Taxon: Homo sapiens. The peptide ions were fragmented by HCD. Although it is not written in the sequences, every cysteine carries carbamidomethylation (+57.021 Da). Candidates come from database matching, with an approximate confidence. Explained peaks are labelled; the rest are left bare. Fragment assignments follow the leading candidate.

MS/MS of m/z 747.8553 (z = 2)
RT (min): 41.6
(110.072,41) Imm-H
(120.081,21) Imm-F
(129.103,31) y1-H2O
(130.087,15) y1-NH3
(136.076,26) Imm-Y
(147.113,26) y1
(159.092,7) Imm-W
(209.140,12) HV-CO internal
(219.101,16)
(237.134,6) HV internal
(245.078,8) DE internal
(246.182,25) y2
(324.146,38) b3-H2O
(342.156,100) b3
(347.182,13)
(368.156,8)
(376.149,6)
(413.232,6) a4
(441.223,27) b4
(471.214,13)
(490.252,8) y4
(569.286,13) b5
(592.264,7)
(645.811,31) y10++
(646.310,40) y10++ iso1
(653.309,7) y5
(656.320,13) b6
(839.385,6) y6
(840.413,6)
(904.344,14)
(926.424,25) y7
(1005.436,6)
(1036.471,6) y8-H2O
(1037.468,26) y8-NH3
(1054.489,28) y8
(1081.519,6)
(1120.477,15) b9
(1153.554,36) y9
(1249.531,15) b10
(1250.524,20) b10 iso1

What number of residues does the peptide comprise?
Residues: 12.

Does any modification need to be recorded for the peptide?
No modification to report.

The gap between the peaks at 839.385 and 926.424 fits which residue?
Gap 87.039: serine (S), residue mass 87.032.

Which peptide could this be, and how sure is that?
GFHVQSWYDEVK
Estimated confidence: high, 99%

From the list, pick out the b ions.
b3, b4, b5, b6, b9 and b10.

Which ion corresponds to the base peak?
The ion observed at m/z 342.156 is b3. It represents the first 3 residues (GFH), charge 1+.

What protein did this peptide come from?
Cysteine-rich secretory protein LCCL domain-containing 2 (CRISPLD2, Q9H0B8), residues 125 to 136.

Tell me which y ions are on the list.
y1, y2, y4, y5, y6, y7, y8, y9 and y10.